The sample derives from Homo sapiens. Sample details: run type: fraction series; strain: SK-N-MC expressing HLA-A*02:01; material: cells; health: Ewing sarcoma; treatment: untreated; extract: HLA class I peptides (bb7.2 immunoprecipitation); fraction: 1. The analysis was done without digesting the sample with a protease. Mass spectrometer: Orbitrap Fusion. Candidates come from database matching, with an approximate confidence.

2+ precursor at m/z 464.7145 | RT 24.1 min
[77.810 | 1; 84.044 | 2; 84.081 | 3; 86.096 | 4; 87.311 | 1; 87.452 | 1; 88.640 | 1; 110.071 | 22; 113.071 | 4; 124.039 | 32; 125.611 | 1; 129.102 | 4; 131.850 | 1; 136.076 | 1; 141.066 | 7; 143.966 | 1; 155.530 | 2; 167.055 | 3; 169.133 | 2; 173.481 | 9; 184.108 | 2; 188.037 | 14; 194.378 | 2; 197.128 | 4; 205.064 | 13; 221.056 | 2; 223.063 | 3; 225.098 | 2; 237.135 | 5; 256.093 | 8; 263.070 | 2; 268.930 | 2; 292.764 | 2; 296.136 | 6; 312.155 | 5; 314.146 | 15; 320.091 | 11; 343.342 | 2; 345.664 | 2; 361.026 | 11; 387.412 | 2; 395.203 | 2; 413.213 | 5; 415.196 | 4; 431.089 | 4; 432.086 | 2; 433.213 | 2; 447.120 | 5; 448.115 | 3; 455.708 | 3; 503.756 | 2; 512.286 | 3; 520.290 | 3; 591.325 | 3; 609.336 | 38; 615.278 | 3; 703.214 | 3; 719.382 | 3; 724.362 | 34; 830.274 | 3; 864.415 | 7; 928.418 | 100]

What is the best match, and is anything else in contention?
GM[+15.9949]DPVVHSA (very strong, 99%)

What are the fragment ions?
110.07,imm(H)
141.07,b2-CH4SO
205.06,b2
256.09,b3-CH4SO
296.14,y3-H2O
312.16,internal DPV
314.15,y3
320.09,b3
395.20,y4-H2O
413.21,y4
455.71,prec-H2O^2+
512.29,y5
520.29,internal PVVHS
591.33,y6-H2O
609.34,y6
615.28,b6
724.36,y7
928.42,prec

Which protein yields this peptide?
4'-phosphopantetheine phosphatase (PANK4, Q9NVE7), residues 674 to 682.

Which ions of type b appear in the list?
b2, b3 and b6.

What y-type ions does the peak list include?
y3, y4, y5, y6 and y7.

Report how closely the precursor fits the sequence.
+2.6 ppm, based on a calculated m/z of 464.7133.